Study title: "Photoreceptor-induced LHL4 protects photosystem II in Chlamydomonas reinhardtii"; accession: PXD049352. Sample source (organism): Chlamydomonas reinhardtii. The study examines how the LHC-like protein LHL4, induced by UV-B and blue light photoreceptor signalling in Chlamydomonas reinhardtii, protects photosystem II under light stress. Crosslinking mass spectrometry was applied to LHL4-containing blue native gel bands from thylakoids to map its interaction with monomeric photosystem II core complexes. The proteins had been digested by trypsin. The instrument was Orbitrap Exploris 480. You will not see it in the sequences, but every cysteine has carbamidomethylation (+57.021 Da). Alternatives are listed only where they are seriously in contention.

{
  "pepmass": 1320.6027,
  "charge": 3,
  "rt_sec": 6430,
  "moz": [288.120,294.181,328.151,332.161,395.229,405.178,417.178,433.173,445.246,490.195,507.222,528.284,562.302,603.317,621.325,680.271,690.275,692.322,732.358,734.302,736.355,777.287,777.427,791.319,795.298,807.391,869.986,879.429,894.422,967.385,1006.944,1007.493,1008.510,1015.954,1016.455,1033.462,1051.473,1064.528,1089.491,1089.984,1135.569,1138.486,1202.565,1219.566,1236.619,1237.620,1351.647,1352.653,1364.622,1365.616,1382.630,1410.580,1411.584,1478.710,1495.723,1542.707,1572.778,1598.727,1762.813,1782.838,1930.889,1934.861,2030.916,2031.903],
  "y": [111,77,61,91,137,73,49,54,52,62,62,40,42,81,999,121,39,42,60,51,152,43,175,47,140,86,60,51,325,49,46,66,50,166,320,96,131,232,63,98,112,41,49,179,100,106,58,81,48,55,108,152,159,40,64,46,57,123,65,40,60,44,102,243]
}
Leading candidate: FLGPFSEGDTPAYLTGEFPGDYGW[+3.9949]DTAGLSADPETFK
ID confidence: 0.85
Other contenders: something else (prob. 0.15)
Modified residues: oxidation to kynurenine on W24
Mass error: +3.2 ppm
Explained intensity: 75%
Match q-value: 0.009
Observed mass: 3958.786 Da
Stretches of unproven order: F1-F5, S6-T10, P11-A12, T15-E17, P19-Y22, G23-W24, P33-E34, F36-K37
Peak identities: y5 621.325; y8 894.422; y19²⁺ 13C 1016.455; y19 13C 2031.903; y10 1064.528; b12 1219.566; y19²⁺ 1015.954; y6 736.355; y3 395.229; b10 1051.473; y15 1598.727; internal PGDYGW[+3.9949] 680.271; y11 1135.569; internal TGE 288.120; b13 1382.630; y12 13C 1237.620; y19 2030.916; y12 1236.619; y20²⁺ 13C 1089.984; b10-H2O 1033.462; internal PFS 332.161; y7 807.391; y5-H2O 603.317; y13 13C 1352.653; y2 294.181; y9 1007.493; b14 1495.723; y20²⁺ 1089.491; internal PGDYG 490.195; internal PET 328.151; y13 1351.647; b13-H2O 13C 1365.616; internal PGDY 433.173; internal PAYL 445.246; internal FPGD 417.178; b13-H2O 1364.622; y19-H2O²⁺ 1006.944; b5 562.302; b17 1782.838